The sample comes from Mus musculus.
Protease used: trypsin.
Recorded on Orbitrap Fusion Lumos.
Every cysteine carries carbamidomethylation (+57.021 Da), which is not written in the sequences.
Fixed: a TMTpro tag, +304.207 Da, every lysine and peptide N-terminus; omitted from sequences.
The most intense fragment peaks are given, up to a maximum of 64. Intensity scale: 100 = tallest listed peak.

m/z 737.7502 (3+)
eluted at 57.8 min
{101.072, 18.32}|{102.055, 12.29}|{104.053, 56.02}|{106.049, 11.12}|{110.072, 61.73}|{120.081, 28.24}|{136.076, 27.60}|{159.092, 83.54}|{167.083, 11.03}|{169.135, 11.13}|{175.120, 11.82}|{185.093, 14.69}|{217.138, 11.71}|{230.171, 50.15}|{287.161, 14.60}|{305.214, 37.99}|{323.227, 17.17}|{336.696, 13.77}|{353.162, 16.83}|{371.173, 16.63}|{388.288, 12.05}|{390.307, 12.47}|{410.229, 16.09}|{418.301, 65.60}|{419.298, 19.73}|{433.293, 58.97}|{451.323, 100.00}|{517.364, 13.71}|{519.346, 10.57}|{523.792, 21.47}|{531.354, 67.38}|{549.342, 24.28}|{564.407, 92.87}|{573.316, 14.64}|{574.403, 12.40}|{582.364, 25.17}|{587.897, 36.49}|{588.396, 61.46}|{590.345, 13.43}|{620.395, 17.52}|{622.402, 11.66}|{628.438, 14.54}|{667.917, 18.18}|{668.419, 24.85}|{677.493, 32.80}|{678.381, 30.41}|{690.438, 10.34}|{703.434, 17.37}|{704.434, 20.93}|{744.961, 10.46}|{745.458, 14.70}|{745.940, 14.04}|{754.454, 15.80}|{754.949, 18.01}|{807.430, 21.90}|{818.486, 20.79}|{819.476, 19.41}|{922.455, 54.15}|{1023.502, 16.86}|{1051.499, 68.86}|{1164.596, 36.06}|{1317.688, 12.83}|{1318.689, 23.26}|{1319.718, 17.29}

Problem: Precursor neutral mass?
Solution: 2210.229 Da, obtained as 3 × (m/z − 1.00728).

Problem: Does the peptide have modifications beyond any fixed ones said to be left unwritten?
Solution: The answer is no.

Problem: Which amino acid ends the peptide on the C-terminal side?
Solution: Lysine, K.

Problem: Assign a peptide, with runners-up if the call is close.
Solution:
#1 LMEEDELPSWIIK (confidence 99%)

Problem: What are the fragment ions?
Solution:
102.055  Imm-E
104.053  Imm-M
159.092  Imm-W
305.214  whole tag
353.162  int. PSW-H2O
371.173  int. PSW
390.307  a1
418.301  b1
451.323  y1
549.342  b2
564.407  y2
677.493  y3
678.381  b3
807.430  b4
922.455  b5
1023.502  a6
1051.499  b6

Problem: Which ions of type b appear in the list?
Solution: b1, b2, b3, b4, b5 and b6.

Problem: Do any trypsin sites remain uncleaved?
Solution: It has none.